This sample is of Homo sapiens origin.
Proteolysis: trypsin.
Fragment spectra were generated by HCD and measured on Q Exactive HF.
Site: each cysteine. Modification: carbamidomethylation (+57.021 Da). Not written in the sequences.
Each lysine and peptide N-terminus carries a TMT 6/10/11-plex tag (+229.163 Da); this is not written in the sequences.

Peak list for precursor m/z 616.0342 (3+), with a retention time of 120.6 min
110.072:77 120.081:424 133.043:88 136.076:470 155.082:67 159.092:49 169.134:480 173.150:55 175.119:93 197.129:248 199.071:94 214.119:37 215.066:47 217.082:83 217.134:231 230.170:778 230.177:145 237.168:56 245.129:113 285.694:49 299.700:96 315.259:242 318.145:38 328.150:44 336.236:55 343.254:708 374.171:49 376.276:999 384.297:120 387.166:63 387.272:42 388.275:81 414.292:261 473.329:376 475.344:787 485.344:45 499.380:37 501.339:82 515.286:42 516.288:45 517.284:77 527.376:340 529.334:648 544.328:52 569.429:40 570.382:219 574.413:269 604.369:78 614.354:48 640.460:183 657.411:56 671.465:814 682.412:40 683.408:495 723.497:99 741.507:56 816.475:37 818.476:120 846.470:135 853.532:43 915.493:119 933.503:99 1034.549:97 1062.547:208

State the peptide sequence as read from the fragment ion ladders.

Charge 3+ and m/z 616.0342 put the neutral mass of the precursor at 1845.081 Da.

We read the y series from the C-terminus, starting from water plus a proton (19.018):
y1 376.276: +357.258 = K(+229.16)
y2 475.344: +99.068 = V
y3 574.413: +99.069 = V
y4 671.465: +97.052 = P
Spacing between the final y ion and MH+: 1174.62 = a gap, not read here

The b ladder begins at 1.007 (a proton) and is read from the N-terminus:
b1 343.254: +342.247 = L/I with the terminal +229.16
b2 529.334: +186.080 = W
b4 683.408: +154.074 = tentatively G + P, order unknown
b5 846.470: +163.062 = Y
b6 933.503: +87.033 = S
b7 1062.547: +129.044 = E

The complement of y 671.465 lies 113.08 from b 1062.547: L/I

Reading, N- to C-terminus: LW[gap 154.074]YSELPVVK (unresolved stretches are given as masses). Leu and Ile weigh the same, so both are written L.

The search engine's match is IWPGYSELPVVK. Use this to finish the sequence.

154.074: PG, 154.074 by calculation
Total: 1845.081 Da calculated, 1845.081 Da from the precursor.

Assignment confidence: 99%
Fragment assignments: 136.076: immonium Y, 155.082: int(PG), 159.092: immonium W, 169.134: int(PV-CO), 197.129: int(PV), 199.071: int(SE-H2O), 217.082: int(SE), 230.170: whole tag, 315.259: a1, 318.145: int(PGY), 336.236: y4 2+, 343.254: b1, 376.276: y1, 475.344: y2, 501.339: a2, 529.334: b2, 574.413: y3, 671.465: y4, 683.408: b4, 818.476: a5, 846.470: b5, 915.493: b6-H2O, 933.503: b6, 1034.549: a7, 1062.547: b7